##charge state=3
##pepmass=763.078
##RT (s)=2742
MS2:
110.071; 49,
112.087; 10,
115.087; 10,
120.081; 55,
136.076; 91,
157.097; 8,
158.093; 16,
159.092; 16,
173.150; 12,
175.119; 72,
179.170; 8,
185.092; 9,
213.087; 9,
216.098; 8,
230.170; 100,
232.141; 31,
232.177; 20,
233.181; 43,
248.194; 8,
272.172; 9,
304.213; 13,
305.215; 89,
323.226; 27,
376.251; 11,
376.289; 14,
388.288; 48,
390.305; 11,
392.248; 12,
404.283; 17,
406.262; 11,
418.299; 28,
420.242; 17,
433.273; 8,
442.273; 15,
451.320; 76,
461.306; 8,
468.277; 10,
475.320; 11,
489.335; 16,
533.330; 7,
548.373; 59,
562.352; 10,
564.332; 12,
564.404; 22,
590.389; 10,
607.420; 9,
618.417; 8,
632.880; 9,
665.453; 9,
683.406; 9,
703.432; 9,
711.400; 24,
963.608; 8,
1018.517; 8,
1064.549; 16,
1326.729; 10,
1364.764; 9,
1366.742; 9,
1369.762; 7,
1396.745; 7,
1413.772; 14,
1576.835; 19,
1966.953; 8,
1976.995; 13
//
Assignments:
m/z 175.119: y1
m/z 607.420: y2
m/z 304.213: y2²⁺
m/z 1326.729: y9
m/z 1413.772: y10
m/z 1576.835: y11
m/z 406.262: b1
m/z 564.332: b3
m/z 711.400: b4
m/z 1018.517: b7
m/z 158.093: y1-NH3
m/z 1396.745: y10-NH3
m/z 683.406: a4
m/z 112.087: immonium R-NH3
m/z 120.081: immonium F
m/z 136.076: immonium Y
m/z 305.215: whole tag
Rank 1: [TMTpro]-TTGFYSGFSEVAEK[TMTpro]R, probability 99%
Elemental formula: C91[13C]14H161N21[15N]4O31; Share of listed intensity explained: 35%; Bond coverage: 8 of 14; From protein: AT-rich interactive domain-containing protein 4B (ARID4B, Q4LE39); Position in protein: 891-905; Taxon: Homo sapiens

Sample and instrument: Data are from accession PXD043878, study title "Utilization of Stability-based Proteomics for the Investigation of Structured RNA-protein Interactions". The biological source of the sample is Homo sapiens. The protein sample was treated with trypsin for digestion. Instrument: Orbitrap Exploris 480, HCD.